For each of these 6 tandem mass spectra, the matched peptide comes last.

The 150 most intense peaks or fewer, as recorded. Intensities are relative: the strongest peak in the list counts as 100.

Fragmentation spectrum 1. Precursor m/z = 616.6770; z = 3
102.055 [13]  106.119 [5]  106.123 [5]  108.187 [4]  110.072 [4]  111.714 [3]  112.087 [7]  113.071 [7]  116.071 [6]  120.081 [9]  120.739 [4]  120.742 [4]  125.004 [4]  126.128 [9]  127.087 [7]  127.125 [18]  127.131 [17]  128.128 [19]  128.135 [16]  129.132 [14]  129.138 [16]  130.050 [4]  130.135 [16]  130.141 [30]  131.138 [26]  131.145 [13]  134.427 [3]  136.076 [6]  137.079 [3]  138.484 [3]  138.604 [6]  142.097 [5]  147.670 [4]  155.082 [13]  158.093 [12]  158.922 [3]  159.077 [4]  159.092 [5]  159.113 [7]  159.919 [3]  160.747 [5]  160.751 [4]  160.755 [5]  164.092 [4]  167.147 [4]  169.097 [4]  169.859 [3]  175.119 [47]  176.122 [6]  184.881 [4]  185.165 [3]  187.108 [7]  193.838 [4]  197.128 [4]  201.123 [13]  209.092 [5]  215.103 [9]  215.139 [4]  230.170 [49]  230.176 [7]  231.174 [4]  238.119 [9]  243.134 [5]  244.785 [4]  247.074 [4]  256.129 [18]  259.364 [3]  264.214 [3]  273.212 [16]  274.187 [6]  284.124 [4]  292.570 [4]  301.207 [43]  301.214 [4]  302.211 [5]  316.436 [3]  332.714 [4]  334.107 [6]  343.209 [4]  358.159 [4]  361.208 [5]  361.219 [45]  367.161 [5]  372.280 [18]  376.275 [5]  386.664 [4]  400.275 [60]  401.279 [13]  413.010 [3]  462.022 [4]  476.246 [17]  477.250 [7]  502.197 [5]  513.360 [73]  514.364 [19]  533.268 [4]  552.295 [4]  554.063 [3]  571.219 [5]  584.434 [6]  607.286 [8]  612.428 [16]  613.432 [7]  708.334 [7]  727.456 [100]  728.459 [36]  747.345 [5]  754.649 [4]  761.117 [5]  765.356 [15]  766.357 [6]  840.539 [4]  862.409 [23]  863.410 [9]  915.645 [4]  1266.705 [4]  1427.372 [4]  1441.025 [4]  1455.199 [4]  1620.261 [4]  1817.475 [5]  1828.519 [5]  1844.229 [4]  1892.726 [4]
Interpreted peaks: 102.055 = imm E, 112.087 = imm R-NH3, 126.128 = reporter, 127.087 = internal-PG-CO, 127.125 = reporter, 127.131 = reporter, 128.128 = reporter, 128.135 = reporter, 129.132 = reporter, 129.138 = reporter, 130.135 = reporter, 130.141 = reporter, 131.138 = reporter, 131.145 = reporter, 155.082 = internal-PG, 158.093 = y1-NH3, 159.077 = internal-GT, 159.113 = internal-SV-CO, 169.097 = internal-SV-H2O, 175.119 = y1, 176.122 = y1 M+1, 187.108 = internal-SV, 215.139 = internal-LE-CO, 230.170 = tag ion, 231.174 = tag ion M+1, 238.119 = internal-PGT-H2O, 243.134 = internal-LE, 247.074 = internal-MD, 256.129 = internal-PGT, 273.212 = a1, 274.187 = y2, 284.124 = internal-EPG, 301.207 = b1, 302.211 = b1 M+1, 334.107 = internal-MDS, 343.209 = y3-H2O, 358.159 = internal-DLE, 361.219 = y3, 372.280 = a2, 400.275 = b2, 401.279 = b2 M+1, 476.246 = y4, 477.250 = y4 M+1, 502.197 = internal-PGTMD, 513.360 = b3, 514.364 = b3 M+1, 607.286 = y5, 708.334 = y6, 747.345 = y7-H2O, 765.356 = y7, 766.357 = y7 M+1, 862.409 = y8, 863.410 = y8 M+1
Match: (tmt)-AVLIDLEPGTMDSVR via the M+3 peak, near certain, 99%
Modifications: a TMT 6/10/11-plex tag on the N-terminus
Bonds covered: 11 of 14
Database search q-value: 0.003

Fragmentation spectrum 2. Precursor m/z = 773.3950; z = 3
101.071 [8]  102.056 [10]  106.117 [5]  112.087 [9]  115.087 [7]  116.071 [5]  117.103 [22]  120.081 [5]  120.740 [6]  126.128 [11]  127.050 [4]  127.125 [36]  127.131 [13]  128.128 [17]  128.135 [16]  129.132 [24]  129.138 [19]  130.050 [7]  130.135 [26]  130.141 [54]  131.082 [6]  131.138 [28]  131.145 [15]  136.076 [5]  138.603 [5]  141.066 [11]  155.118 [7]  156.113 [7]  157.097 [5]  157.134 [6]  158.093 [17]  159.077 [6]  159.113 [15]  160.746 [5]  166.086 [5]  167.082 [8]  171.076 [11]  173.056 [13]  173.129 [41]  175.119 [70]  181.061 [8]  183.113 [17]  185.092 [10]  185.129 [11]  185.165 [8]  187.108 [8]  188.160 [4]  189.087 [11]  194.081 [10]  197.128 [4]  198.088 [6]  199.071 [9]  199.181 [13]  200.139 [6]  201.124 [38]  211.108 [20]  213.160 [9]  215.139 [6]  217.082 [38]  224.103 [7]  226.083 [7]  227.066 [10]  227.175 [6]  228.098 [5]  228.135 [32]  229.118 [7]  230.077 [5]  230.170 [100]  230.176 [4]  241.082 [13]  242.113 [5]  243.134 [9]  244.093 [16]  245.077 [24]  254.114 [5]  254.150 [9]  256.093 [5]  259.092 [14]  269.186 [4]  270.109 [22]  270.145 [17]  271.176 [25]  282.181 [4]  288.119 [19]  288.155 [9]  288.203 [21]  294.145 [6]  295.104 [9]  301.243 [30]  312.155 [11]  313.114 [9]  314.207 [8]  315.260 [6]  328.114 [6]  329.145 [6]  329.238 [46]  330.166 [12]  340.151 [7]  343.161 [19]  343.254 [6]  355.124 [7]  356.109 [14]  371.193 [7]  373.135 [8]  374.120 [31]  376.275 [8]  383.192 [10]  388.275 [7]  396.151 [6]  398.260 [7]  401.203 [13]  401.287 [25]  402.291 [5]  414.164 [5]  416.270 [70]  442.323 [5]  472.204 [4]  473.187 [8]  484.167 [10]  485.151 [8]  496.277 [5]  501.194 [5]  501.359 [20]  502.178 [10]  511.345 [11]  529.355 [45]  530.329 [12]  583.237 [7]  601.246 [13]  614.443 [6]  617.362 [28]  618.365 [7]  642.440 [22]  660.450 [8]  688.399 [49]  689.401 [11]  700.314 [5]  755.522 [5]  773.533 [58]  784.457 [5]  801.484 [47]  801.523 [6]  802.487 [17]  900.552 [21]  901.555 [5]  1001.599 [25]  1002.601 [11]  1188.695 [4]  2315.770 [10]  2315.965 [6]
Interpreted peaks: 101.071 = imm Q, 102.056 = imm E, 112.087 = imm R-NH3, 126.128 = reporter, 127.125 = reporter, 127.131 = reporter, 128.128 = reporter, 128.135 = reporter, 129.132 = reporter, 129.138 = reporter, 130.135 = reporter, 130.141 = reporter, 131.138 = reporter, 131.145 = reporter, 158.093 = y1-NH3, 175.119 = y1, 200.139 = a2, 211.108 = b2-NH3, 228.135 = b2, 230.077 = internal-GDG, 270.109 = internal-ASE-H2O, 270.145 = internal-TSV-H2O, 271.176 = y2-NH3, 288.119 = internal-ASE, 288.155 = internal-TSV, 288.203 = y2, 312.155 = internal-SEL-H2O, 314.207 = internal-TVL, 329.145 = internal-VGDG, 330.166 = internal-SEL, 343.161 = b3, 355.124 = internal-QDE-H2O, 356.109 = internal-DEE-H2O, 373.135 = internal-QDE, 374.120 = internal-DEE, 401.203 = internal-LASE, 401.287 = y3, 402.291 = y3 M+1, 472.204 = b4, 473.187 = internal-DEEV, 502.178 = internal-QDEE, 530.329 = y4, 583.237 = b5-H2O, 601.246 = b5, 617.362 = y5, 618.365 = y5 M+1, 688.399 = y6, 689.401 = y6 M+1, 700.314 = b6, 784.457 = y7-NH3, 801.484 = y7, 802.487 = y7 M+1, 900.552 = y8, 901.555 = y8 M+1, 1001.599 = y9, 1002.601 = y9 M+1
Match: VQDEEVGDGTTSVTVLASELLR, near certain, 99%
Modifications: none
Bonds covered: 14 of 21
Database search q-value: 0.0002

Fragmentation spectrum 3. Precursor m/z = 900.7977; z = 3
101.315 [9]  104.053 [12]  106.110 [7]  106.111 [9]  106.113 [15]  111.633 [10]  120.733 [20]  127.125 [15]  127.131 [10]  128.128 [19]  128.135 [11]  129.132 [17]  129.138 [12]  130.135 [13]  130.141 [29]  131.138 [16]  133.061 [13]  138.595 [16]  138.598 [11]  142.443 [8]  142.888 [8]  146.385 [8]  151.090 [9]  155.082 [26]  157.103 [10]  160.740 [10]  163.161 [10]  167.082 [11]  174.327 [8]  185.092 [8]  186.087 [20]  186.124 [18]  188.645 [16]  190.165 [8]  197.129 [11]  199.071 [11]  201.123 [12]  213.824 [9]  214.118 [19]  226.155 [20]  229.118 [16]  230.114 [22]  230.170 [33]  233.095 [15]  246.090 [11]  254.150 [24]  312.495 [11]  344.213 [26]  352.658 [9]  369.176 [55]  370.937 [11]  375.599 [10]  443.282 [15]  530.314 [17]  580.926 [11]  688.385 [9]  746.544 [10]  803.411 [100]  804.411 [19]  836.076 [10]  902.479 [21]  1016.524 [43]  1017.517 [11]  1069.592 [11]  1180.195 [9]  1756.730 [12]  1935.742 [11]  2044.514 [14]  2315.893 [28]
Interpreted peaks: 104.053 = imm M, 127.125 = reporter, 127.131 = reporter, 128.128 = reporter, 128.135 = reporter, 129.132 = reporter, 129.138 = reporter, 130.135 = reporter, 130.141 = reporter, 131.138 = reporter, 133.061 = y1, 229.118 = y2-NH3, 230.170 = tag ion, 254.150 = internal-PGV, 344.213 = b1, 369.176 = internal-PGVD, 443.282 = b2, 530.314 = b3, 688.385 = b5, 803.411 = b6, 804.411 = b6 M+1, 902.479 = b7, 1016.524 = b8, 1069.592 = y10
Match: (tmt)-NVSTGDVNVEMNAAPGVDLTQLLN, very likely, 90%
Modifications: a TMT 6/10/11-plex tag on the N-terminus
Bonds covered: 9 of 23
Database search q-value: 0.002

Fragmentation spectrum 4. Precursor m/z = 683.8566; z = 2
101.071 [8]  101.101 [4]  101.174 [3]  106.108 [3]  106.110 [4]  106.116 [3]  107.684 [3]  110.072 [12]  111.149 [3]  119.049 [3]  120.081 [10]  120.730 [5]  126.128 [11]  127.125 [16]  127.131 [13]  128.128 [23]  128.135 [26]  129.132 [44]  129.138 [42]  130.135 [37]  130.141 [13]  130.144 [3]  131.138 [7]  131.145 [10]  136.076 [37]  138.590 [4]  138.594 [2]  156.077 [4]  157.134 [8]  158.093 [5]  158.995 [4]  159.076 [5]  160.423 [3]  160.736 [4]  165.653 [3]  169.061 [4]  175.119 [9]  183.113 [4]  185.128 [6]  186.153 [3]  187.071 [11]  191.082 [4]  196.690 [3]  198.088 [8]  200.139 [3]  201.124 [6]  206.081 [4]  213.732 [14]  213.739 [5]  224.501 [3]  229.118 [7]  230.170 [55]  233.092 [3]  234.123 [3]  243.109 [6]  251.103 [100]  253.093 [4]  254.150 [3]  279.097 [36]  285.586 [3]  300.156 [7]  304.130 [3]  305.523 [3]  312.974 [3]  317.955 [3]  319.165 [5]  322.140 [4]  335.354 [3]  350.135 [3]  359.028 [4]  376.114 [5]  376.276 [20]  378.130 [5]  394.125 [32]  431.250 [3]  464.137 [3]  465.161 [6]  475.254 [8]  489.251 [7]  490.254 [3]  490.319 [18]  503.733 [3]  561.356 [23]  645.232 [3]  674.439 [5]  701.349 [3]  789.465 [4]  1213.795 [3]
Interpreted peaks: 126.128 = reporter, 127.125 = reporter, 127.131 = reporter, 128.128 = reporter, 128.135 = reporter, 129.132 = reporter, 129.138 = reporter, 130.135 = reporter, 130.141 = reporter, 130.144 = reporter, 131.138 = reporter, 131.145 = reporter, 136.076 = imm Y, 157.134 = internal-AL-CO, 159.076 = internal-DA-CO, 185.128 = internal-AL, 187.071 = internal-DA, 201.124 = internal-LD-CO, 229.118 = internal-LD, 230.170 = tag ion, 251.103 = a2, 279.097 = b2, 300.156 = internal-DAL, 350.135 = internal-YDA, 376.114 = b3-H2O, 376.276 = y1, 394.125 = b3, 465.161 = b4, 490.319 = y2, 561.356 = y3, 674.439 = y4, 789.465 = y5
Match: DYDALDIANK(tmt), near certain, 99%
Modifications: a TMT 6/10/11-plex tag on K10
Bonds covered: 8 of 9
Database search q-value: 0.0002

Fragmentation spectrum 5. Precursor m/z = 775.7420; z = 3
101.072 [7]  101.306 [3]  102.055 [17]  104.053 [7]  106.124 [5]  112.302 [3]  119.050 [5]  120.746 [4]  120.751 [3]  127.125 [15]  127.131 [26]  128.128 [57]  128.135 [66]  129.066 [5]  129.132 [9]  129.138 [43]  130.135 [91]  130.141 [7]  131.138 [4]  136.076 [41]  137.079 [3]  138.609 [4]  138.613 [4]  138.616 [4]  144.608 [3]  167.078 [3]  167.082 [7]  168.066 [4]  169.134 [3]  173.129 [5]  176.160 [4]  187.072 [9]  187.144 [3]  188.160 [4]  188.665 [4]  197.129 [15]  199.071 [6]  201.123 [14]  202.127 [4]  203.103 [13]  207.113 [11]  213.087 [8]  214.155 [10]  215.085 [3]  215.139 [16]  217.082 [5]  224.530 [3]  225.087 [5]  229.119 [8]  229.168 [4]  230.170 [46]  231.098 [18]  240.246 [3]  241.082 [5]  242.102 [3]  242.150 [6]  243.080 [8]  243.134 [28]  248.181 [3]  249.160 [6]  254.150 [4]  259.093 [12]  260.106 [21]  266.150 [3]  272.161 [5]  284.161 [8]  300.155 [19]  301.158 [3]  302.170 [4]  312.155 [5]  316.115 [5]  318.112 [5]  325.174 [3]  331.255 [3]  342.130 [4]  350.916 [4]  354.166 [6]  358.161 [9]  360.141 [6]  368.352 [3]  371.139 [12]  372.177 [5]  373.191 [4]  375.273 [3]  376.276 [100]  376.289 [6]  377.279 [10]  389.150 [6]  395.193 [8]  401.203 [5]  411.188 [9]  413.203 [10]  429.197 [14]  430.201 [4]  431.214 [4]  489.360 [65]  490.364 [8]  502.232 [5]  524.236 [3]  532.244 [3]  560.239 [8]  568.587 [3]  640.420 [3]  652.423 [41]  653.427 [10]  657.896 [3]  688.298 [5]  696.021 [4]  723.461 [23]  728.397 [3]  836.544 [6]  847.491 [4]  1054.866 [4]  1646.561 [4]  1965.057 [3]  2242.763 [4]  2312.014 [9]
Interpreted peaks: 101.072 = imm Q, 102.055 = imm E, 104.053 = imm M, 127.125 = reporter, 127.131 = reporter, 128.128 = reporter, 128.135 = reporter, 129.132 = reporter, 129.138 = reporter, 130.135 = reporter, 130.141 = reporter, 131.138 = reporter, 136.076 = imm Y, 137.079 = imm Y M+1, 187.072 = b2, 230.170 = tag ion, 272.161 = a3, 284.161 = internal-SLT-H2O, 300.155 = b3, 301.158 = b3 M+1, 302.170 = internal-SLT, 342.130 = internal-TEE-H2O, 354.166 = internal-EEL-H2O, 358.161 = internal-DLE, 360.141 = internal-TEE, 371.139 = internal-EMQ-H2O, 372.177 = internal-EEL, 373.191 = internal-MQI, 376.276 = y1, 377.279 = y1 M+1, 389.150 = internal-EMQ, 401.203 = a4, 411.188 = b4-H2O, 429.197 = b4, 430.201 = b4 M+1, 431.214 = internal-ESLT, 489.360 = y2, 490.364 = y2 M+1, 502.232 = internal-LEMQ, 532.244 = a5, 560.239 = b5, 652.423 = y3, 653.427 = y3 M+1, 688.298 = b6, 723.461 = y4, 836.544 = y5
Match: ADLEMQIESLTEELAYLK(tmt), near certain, 99%
Modifications: a TMT 6/10/11-plex tag on K18
Bonds covered: 10 of 17
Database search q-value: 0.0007

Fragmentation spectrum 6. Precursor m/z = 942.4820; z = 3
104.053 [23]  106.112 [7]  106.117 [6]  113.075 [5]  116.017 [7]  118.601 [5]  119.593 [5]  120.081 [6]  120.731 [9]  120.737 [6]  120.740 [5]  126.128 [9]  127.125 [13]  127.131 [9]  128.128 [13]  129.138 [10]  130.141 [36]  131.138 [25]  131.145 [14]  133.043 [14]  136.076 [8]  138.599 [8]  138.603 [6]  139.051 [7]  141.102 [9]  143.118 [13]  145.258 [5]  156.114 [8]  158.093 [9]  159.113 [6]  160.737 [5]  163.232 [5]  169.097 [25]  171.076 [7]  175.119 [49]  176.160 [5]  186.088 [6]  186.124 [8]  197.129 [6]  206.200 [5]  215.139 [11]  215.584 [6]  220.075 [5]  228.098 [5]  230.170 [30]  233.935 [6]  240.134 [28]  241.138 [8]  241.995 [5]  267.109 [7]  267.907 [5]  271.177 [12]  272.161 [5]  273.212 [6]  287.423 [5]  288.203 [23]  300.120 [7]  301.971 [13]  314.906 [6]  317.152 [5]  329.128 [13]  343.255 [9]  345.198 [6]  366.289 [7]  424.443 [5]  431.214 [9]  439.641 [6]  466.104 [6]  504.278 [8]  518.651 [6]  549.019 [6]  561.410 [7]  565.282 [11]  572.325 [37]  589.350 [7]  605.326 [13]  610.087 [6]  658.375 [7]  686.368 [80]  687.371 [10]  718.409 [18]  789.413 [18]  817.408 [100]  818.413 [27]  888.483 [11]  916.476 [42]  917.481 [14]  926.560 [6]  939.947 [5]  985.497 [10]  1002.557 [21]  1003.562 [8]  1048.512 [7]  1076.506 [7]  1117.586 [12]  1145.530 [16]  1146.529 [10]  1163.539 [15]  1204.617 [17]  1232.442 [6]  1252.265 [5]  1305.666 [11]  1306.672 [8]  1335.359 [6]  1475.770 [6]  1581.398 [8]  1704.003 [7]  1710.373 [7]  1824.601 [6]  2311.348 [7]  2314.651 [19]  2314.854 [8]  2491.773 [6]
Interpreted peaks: 104.053 = imm M, 126.128 = reporter, 127.125 = reporter, 127.131 = reporter, 128.128 = reporter, 129.138 = reporter, 130.141 = reporter, 131.138 = reporter, 131.145 = reporter, 133.043 = imm C(cam), 158.093 = y1-NH3, 175.119 = y1, 230.170 = tag ion, 271.177 = y2-NH3, 272.161 = internal-GIT, 288.203 = y2, 343.255 = b1, 431.214 = internal-LTSE, 504.278 = y4, 572.325 = b3, 605.326 = y5, 658.375 = a4, 686.368 = b4, 687.371 = b4 M+1, 718.409 = y6, 1002.557 = y9, 1003.562 = y9 M+1, 1117.586 = y10, 1204.617 = y11, 1305.666 = y12, 1306.672 = y12 M+1, 1475.770 = y14
Match: (tmt)-LNDNM(ox)VC(cam)SVAGITSDANVLTSELR via the M+1 peak, very likely, 90%
Modifications: a TMT 6/10/11-plex tag on the N-terminus, oxidation on M5 and carbamidomethylation on C7
Bonds covered: 13 of 23
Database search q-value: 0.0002

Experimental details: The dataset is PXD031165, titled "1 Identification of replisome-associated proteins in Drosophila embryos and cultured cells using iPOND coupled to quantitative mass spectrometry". The biological material was derived from Drosophila melanogaster. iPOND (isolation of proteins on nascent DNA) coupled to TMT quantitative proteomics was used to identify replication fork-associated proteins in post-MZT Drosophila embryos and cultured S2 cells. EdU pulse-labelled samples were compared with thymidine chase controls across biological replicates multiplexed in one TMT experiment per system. Recorded for this sample: material: whole embryos; time: 3-5 h after egg laying (post-MZT); extract: iPOND streptavidin pull-down of EdU-labelled nascent chromatin; multiplexed conditions: EdU pulse and thymidine chase replicates. Proteins were subjected to digestion with trypsin. Fragmentation method: HCD.